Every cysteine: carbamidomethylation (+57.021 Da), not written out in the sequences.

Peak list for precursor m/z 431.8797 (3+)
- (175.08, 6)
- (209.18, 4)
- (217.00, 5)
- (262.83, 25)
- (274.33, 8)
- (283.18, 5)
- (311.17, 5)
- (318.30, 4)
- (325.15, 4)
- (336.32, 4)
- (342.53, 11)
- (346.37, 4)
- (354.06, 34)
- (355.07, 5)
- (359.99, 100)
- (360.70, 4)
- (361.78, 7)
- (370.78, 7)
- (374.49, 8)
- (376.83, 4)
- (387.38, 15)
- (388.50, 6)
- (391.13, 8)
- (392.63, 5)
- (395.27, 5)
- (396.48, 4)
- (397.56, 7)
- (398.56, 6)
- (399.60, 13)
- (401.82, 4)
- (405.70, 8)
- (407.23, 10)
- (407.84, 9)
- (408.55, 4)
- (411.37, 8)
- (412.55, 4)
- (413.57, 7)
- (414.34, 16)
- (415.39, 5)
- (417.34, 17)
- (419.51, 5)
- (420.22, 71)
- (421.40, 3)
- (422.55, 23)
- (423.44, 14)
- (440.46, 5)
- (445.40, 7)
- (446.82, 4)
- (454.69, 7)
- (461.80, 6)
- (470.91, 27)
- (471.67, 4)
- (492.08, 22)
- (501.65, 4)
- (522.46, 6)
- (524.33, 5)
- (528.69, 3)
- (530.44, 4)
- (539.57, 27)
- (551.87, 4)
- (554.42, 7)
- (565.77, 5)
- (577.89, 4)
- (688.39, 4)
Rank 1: TDHAETDHLVR
Certainty: 0.99
Also possible: n/a
Mods: none; Bond coverage: 6 of 10; Measured neutral mass: 1292.617 Da
Labelled peaks:
y4 2+	262.83
y2	274.33
b3	354.06
b3 iso1	355.07
y9 3+	359.99
y3	387.38
y3 iso1	388.50
b4-H2O	407.23
y8 2+	470.91
y4	524.33
y9 2+	539.57
b5	554.42

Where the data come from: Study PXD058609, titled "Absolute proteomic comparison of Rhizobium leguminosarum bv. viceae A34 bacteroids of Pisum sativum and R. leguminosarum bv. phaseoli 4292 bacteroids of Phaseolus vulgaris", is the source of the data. Sample details: material: root nodule bacteroids. Enzymatic digestion was performed using trypsin. Which instrument and fragmentation? LTQ Orbitrap and CID. The fragment scans are low resolution (about ±0.5 m/z).